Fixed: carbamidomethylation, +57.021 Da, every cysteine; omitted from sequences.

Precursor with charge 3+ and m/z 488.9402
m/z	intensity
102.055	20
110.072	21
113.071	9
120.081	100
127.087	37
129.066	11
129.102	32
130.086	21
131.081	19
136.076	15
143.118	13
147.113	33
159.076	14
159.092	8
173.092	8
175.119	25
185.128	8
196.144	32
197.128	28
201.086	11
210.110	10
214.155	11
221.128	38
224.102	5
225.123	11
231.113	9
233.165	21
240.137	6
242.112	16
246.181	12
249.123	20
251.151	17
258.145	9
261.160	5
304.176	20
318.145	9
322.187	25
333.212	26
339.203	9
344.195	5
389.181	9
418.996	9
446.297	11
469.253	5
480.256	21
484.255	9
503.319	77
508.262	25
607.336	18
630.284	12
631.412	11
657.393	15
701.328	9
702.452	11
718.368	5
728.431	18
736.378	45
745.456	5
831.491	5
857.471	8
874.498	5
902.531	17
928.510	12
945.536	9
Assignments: y(1) (147.11), y(2) (246.18), y(3) (333.21), y(4) (446.30), y(5) (503.32), y(7) (745.46), y(8) (874.50), y(9) (945.54), b(2) (159.08), y(1)-H2O (129.10), y(1)-NH3 (130.09), y(6)-NH3 (657.39), y(7)-NH3 (728.43), y(8)-NH3 (857.47), y(9)-NH3 (928.51), b(3)-H2O (242.11), b(4)-H2O (389.18), a(2) (131.08), int GLS (258.15), immonium E (102.06), immonium F (120.08)
Assignment: ASTFIAEAK(carb)GLSVK
Confidence in the match: fair
Neutral mass: 1463.799 Da

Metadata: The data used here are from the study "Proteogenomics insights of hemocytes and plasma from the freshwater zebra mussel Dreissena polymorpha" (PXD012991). The sample is from Dreissena polymorpha. Protease: trypsin. The experiment used Q Exactive as its mass spectrometer.